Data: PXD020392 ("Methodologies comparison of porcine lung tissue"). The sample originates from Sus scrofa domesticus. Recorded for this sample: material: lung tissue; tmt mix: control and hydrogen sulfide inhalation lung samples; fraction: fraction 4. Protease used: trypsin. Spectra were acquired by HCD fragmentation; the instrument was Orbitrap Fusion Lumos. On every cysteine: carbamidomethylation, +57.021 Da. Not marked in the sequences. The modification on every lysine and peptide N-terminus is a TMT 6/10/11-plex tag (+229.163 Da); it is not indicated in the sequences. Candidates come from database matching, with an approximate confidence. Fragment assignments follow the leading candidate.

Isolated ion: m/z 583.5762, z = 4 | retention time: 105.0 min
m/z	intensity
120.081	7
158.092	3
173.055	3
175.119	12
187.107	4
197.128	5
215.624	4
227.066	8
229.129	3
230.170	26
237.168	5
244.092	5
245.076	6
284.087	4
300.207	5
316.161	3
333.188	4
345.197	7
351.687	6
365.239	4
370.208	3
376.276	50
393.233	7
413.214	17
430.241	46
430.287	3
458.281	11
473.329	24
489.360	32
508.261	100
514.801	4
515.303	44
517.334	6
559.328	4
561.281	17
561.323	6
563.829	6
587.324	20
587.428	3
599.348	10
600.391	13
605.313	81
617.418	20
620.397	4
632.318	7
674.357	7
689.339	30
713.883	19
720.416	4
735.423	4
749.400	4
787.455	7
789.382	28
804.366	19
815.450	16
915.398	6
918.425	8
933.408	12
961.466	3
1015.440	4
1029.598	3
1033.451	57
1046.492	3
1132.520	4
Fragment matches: y1 +K (376.276) | y2 +P (473.329) | y2^2+ (237.168) | y3 +F (620.397) | y4 +D (735.423) | b1 +K (587.428) | b5 (1029.598) | b5^2+ (515.303) | b6^2+ +P (563.829) | b7^2+ +A (599.348) | b9^2+ +ND (713.883) | b10^2+ +A (749.400) | imm(F) (120.081) | tag ion (230.170)
Putative peptide: KPTEDPANDAVDFPK
Conf.: 0.99
Modified residues: only the fixed ones
Elemental formula: C96[13C]12H170N21[15N]3O32
Error: +1.3 ppm
Share of listed intensity explained: 23%
Bond coverage: 10 of 14
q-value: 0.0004
Precursor neutral mass: 2330.276 Da
Residues the ladder does not order: P2-D5, N8-D9
Another precursor seems to contribute: YDPPLEDGAMPSAR, 3+, precursor 583.29. Ions: y1 (175.119) | y3 (333.188) | y4 (430.241) | b2 (508.261) | y5 (561.281) | b3 (605.313) | y6 (632.318) | y7 (689.339) | y8 (804.366) | b5 (815.450) | y9 (933.408) | y10 (1046.492)